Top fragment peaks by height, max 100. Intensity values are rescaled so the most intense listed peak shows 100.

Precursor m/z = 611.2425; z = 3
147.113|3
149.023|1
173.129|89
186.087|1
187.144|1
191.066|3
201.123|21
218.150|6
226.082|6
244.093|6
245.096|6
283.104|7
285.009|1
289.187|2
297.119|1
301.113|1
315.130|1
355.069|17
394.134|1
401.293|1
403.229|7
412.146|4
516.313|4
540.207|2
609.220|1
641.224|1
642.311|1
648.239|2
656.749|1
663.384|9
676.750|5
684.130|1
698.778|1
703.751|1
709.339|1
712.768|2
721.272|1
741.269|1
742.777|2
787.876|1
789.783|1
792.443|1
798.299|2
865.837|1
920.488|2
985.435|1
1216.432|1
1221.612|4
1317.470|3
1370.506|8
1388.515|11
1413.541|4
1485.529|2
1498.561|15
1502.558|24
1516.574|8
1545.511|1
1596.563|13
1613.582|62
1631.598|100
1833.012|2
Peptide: no confident match
Neutral mass: 1830.706 Da

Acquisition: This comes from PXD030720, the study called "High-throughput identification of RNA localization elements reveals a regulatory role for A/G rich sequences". The sample is from Mus musculus. The sample: material: RNA pull-down eluate from differentiated neuronal cell lysate; extract: desthiobiotinylated RNA affinity purification. Proteins were subjected to digestion with trypsin. Acquired on Q Exactive HF. Multiply charged fragments may be listed at their singly charged m/z, since the data were charge-deconvoluted.